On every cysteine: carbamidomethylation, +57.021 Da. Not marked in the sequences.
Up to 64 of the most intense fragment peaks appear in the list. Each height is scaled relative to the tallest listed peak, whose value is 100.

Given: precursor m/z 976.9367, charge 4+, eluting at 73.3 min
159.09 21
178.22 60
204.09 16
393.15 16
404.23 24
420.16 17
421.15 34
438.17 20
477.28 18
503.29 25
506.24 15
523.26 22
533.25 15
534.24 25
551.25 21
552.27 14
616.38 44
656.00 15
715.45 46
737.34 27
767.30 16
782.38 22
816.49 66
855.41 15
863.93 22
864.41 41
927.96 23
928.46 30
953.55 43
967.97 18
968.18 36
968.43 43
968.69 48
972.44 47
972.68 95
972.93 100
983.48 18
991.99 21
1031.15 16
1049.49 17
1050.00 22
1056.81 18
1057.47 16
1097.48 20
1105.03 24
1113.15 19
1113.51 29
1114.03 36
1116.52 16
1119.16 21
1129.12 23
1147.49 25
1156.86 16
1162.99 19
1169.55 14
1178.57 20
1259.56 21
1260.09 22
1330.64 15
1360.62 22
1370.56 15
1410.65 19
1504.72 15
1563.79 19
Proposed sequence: QDGHLWCSTTSNYEQDQKYSFCTDHTVLVQTR
Reliability: 99%
Molecular formula: C166H246N48O58S2
Calculated mass: 3903.7217 Da
Precursor error: -1.0 ppm
Explained intensity: 60%
Bonds covered: 17 of 31
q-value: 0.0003
Source protein: Fibronectin (FN1, G7N8U7)
Position in protein: 380-411
Interpreted peaks:
404.23  y3+
503.29  y4+
616.38  y5+
715.45  y6+
816.49  y7+
953.55  y8+
477.28  y8++
782.38  y13++
863.93  y14++
927.96  y15++
991.99  y16++
1049.49  y17++
1410.65  y23++
1504.72  y25++
1056.81  y26+++
1259.56  y31+++
438.17  b4+
551.25  b5+
737.34  b6+
855.41  y14-NH3++
983.48  y16-NH3++
1105.03  y18-NH3++
1169.55  y19-NH3++
420.16  b4-H2O+
421.15  b4-NH3+
533.25  b5-H2O+
534.24  b5-NH3+
1370.56  b12-NH3+
767.30  b13-NH3++
1162.99  b19-NH3++
523.26  a5+
972.44  parent-H2O++++
972.68  parent-NH3++++
159.09  imm. W
928.46  y15++ isotope
972.93  parent-NH3++++ isotope

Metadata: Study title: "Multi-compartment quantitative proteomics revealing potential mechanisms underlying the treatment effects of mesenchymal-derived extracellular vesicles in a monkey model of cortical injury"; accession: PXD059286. The sample is from Macaca mulatta. The sample: material: depleted plasma; health: cortical injury of primary motor cortex; time: 14 days after injury (before second infusion). Proteins were proteolysed with trypsin. Precursors were fragmented using HCD; instrument: Orbitrap Fusion Lumos.